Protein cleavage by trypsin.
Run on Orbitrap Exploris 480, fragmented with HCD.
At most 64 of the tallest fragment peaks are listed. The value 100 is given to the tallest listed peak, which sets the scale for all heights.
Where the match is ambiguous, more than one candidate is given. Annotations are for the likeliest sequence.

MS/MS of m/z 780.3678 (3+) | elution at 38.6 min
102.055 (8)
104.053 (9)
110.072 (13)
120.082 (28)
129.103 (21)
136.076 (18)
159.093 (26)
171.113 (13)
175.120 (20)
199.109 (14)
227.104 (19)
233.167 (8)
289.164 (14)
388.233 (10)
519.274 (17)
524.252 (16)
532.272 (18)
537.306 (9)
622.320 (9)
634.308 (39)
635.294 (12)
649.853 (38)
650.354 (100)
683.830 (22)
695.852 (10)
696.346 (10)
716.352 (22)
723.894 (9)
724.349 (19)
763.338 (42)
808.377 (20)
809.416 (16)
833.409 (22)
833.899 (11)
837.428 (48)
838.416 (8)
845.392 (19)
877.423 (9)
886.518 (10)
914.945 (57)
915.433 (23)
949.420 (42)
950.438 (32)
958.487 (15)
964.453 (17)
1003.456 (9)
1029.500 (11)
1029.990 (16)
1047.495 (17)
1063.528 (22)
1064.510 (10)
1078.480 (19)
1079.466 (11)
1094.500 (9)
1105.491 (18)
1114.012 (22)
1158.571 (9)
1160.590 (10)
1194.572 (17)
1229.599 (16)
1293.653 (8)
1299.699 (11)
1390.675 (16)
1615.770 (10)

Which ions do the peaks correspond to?
* 175.120 = y1 +R
* 289.164 = y2 +N
* 388.233 = y3 +V
* 519.274 = y4 +M
* 634.308 = y5 +D
* 763.338 = y6 +E
* 949.420 = y7 +W
* 1078.480 = y8 +E
* 1615.770 = y13
* 808.377 = y13(2+)
* 171.113 = b2 +LG
* 724.349 = b6
* 1047.495 = b9 +PPE
* 524.252 = b9(2+)
* 1160.590 = b10 +L
* 1390.675 = b12 +TE
* 695.852 = b12(2+)
* 1029.500 = b9-H2O
* 622.320 = b11-H2O(2+)
* 102.055 = immonium E
* 104.053 = immonium M
* 110.072 = immonium H
* 159.093 = immonium W

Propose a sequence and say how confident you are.
  LGLEC[+71.0371]HPPELTEWEDMVNR - 99%

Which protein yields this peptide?
CTP synthase (pyrG, A0A1M6KBS1, Desulfofundulus thermosubterraneus), residues 265 to 283.

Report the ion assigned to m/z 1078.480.
The signal at m/z 1078.480 corresponds to y8, namely the last 8 residues (EWEDMVNR), charge 1+.

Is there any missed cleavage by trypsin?
Missed cleavages: none.

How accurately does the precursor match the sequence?
Calculated m/z: 780.3647; error: +4.0 ppm.